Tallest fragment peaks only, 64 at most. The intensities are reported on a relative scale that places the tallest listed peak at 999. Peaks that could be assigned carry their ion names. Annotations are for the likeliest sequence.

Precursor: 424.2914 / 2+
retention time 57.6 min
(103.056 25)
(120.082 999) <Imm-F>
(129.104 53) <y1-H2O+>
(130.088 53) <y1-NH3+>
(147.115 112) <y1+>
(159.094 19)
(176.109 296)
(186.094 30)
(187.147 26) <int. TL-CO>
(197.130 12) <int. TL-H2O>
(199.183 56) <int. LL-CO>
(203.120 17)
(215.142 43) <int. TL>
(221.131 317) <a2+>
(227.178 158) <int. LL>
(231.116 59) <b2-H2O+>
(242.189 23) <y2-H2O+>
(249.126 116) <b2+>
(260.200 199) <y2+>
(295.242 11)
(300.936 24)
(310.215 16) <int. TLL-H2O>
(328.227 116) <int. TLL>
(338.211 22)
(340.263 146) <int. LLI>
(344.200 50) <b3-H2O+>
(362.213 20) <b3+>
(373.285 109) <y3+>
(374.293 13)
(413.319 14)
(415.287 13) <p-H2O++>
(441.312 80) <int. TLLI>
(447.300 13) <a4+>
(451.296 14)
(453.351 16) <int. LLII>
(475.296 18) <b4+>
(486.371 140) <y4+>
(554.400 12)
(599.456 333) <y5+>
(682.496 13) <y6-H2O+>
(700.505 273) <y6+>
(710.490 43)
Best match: FTLLIIK [0.98]
Mods: none | Formula: C43H74N8O9 | Precursor error: +12.2 ppm | Explained intensity: 87% | Bonds covered: 6 of 6 | Precursor neutral mass: 846.568 Da

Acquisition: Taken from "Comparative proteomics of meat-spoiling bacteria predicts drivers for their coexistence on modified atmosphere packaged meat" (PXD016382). Conditions of this sample: material: bacterial cells; medium: meat simulation medium; time: exponential growth phase. Digestion protease: trypsin. Note that the data were acquired on Q Exactive HF-X with HCD fragmentation.